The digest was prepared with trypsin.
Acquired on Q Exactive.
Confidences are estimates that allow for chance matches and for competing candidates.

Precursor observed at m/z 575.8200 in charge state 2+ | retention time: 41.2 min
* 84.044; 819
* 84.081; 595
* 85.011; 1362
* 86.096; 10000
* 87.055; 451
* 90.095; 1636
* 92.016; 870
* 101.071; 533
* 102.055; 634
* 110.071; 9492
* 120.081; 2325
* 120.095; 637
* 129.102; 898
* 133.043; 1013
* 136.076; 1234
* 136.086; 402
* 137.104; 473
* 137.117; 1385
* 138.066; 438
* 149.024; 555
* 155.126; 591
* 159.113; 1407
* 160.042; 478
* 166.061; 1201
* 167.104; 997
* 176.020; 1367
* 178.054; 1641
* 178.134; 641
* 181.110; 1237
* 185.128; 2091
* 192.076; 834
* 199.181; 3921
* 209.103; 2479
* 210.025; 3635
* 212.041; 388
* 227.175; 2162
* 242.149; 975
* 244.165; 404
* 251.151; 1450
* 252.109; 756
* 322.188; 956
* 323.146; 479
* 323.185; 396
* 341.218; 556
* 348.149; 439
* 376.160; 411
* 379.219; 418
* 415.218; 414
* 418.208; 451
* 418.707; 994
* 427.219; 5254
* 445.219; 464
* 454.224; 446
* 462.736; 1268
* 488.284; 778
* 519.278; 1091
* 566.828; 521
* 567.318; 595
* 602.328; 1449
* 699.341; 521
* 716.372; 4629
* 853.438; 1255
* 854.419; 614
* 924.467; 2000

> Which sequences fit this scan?
ILAHNNFVGR(+10) (99%)

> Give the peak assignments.
86.096 Imm-L/I
87.055 Imm-N
110.071 Imm-H
120.081 Imm-F
181.110 internal AH-CO
185.128 y(1)
199.181 a(2)
209.103 internal AH
227.175 b(2)
242.149 y(2)
252.109 internal HN
322.188 internal LAH
323.146 internal AHN
341.218 y(3)
376.160 internal NNF
418.208 internal NFVG
418.707 y(7)-NH3²⁺
427.219 y(7)²⁺
454.224 y(8)-NH3²⁺
462.736 y(8)²⁺
488.284 y(4)
519.278 y(9)²⁺
602.328 y(5)
699.341 y(6)-NH3
716.372 y(6)
853.438 y(7)
924.467 y(8)

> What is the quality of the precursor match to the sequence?
Calculated m/z: 575.8214; error: -2.4 ppm.

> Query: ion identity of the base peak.
m/z 86.096: Imm-L/I, the immonium ion of leucine or isoleucine.

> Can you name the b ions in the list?
b2.

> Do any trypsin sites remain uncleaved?
No site was missed.